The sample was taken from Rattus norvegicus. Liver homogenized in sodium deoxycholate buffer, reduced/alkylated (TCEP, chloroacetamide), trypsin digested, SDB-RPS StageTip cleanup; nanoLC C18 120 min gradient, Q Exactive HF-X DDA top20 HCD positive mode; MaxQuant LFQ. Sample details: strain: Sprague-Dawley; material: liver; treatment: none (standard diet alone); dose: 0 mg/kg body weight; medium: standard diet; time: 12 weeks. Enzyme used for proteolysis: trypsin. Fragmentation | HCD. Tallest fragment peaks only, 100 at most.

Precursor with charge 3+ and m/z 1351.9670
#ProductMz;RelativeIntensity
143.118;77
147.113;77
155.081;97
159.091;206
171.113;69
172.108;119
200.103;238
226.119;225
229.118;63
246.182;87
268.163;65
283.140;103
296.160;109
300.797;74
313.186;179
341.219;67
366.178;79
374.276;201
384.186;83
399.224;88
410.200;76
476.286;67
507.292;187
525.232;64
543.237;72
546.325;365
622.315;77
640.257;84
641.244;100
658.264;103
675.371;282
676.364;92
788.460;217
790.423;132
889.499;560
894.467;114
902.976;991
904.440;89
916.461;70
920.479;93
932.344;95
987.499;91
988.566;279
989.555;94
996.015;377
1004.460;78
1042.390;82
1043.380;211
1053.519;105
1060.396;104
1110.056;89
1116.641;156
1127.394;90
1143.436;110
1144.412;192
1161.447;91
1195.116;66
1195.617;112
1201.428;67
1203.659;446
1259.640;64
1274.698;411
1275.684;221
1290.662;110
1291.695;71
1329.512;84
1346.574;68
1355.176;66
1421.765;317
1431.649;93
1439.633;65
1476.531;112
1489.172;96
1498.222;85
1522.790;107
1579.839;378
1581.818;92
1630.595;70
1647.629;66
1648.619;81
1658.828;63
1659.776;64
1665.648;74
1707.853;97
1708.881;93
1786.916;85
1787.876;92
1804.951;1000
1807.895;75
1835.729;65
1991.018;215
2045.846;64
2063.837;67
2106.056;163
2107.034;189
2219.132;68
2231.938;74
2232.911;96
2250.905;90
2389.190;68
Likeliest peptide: QAIDDDC(cam)NQTGQM(ox)TAGLLDWPQGTFASQVTLEGDKVK (99%)
Modifications: carbamidomethylation on C7 and oxidation on M13
Molecular formula: C171H269N47O63S2
Calculated mass: 4052.8732 Da
Precursor mass error: +1.5 ppm
Share of listed intensity explained: 77%
Cleavages seen: 26 of 36
Protein: Electron transfer flavoprotein subunit beta (Etfb, Q68FU3)
Residues: 125-161
Order taken from the database: Q1-A2, C7-N8, G11-A15, G16-L17, P21-Q22, G33-D34
Fragment matches:
147.113  y1
159.091  immonium W
172.108  a2
200.103  b2
226.119  PQ internal
229.118  ID internal
246.182  y2
283.140  PQG internal
296.160  b3-NH3
313.186  b3
374.276  y3
384.186  PQGT internal
399.224  GLLD internal
410.200  b4-H2O
525.232  b5-H2O
543.237  b5
546.325  y5
640.257  b6-H2O
641.244  b6-NH3
658.264  b6
675.371  y6
788.460  y7
790.423  y15²⁺
889.499  y8
894.467  y17-NH3²⁺
902.976  y17²⁺
932.344  b8
987.499  y18-NH3²⁺
988.566  y9
996.015  y18²⁺
1042.390  b9-H2O
1043.380  b9-NH3
1053.519  y19²⁺
1060.396  b9
1110.056  y20²⁺
1116.641  y10
1143.436  b10-H2O
1144.412  b10-NH3
1161.447  b10
1195.116  y22²⁺
1195.617  y22²⁺ iso1
1201.428  b11-NH3
1203.659  y11
1274.698  y12
1329.512  b12-NH3
1421.765  y13
1476.531  b13-NH3
1522.790  y14
1579.839  y15
1647.629  b15-H2O
1648.619  b15-NH3
1665.648  b15
1786.916  y17-H2O
1804.951  y17
1835.729  b17
1991.018  y18
2045.846  b19-H2O
2063.837  b19
2106.056  y19
2219.132  y20
2231.938  b20-H2O
2232.911  b20-NH3
Looks chimeric with: GILGYTEDQVVSC(cam)DFNSNSHSSTFDAGAGIALNDNFVK (3+, m/z 1350.63): b2 171.113, b4 341.219, y4 507.292, y5 622.315, y8 920.479